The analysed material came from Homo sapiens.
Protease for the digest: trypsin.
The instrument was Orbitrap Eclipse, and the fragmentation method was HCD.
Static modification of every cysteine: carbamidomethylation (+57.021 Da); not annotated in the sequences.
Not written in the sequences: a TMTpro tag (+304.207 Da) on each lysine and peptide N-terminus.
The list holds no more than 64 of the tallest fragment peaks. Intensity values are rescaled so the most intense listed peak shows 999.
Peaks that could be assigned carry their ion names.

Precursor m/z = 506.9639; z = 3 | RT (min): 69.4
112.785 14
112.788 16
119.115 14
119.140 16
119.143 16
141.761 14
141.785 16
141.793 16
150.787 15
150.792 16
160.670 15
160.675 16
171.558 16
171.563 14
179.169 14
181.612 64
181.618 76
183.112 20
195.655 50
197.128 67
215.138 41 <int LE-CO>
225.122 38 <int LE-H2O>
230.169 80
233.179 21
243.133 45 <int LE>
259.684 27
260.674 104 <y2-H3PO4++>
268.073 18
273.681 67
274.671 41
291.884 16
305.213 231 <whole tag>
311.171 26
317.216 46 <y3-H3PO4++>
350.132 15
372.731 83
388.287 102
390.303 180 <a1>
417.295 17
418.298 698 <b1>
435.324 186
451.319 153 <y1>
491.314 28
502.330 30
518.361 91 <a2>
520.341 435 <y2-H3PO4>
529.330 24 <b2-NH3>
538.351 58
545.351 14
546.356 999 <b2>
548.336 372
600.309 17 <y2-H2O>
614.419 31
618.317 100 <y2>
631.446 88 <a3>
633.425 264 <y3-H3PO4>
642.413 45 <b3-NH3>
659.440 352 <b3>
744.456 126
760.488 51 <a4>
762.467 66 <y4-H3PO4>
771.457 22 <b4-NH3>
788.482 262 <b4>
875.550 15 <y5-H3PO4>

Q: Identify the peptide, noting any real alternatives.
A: LQLELS[+79.9663]K
How sure: firm, 99%

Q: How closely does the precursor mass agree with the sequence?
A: A theoretical m/z of 506.9645 puts the error at -1.1 ppm.

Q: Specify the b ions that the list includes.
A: b1, b2, b3 and b4.

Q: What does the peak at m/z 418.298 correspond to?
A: Ion b1 is the peak at m/z 418.298: the first residue (L), charge 1+.